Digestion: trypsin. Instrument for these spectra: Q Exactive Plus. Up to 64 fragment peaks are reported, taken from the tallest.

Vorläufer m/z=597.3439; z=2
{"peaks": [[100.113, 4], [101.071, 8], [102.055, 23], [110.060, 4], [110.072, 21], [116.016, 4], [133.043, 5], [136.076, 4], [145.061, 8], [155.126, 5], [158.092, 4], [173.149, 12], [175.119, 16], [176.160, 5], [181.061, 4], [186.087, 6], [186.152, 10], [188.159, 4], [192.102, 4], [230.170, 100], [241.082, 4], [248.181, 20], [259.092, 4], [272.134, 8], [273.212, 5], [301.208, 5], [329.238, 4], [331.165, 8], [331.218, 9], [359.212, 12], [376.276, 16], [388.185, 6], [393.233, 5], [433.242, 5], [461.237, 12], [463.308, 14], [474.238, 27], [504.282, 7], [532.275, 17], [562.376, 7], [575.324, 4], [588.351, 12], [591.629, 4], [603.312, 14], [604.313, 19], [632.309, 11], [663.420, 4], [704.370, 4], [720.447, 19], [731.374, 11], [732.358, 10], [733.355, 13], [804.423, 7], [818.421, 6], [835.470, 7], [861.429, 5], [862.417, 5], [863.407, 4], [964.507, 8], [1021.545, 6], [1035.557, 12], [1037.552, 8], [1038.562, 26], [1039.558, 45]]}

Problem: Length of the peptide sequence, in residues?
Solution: Peptide length = 7 residues.

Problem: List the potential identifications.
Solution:
1. [TMT6plex]-EN[Deamidated]GTVSK[TMT6plex], probability 0.99

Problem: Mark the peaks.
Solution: tag ion 230.170 | b2 474.238 | E immonium 102.055 | y5 720.447 | a4 604.313 | y1 376.276 | y2 463.308 | b1 359.212 | b4 632.309 | b5 731.374 | a1 331.218 | y6 835.470 | y3 562.376 | y4 663.420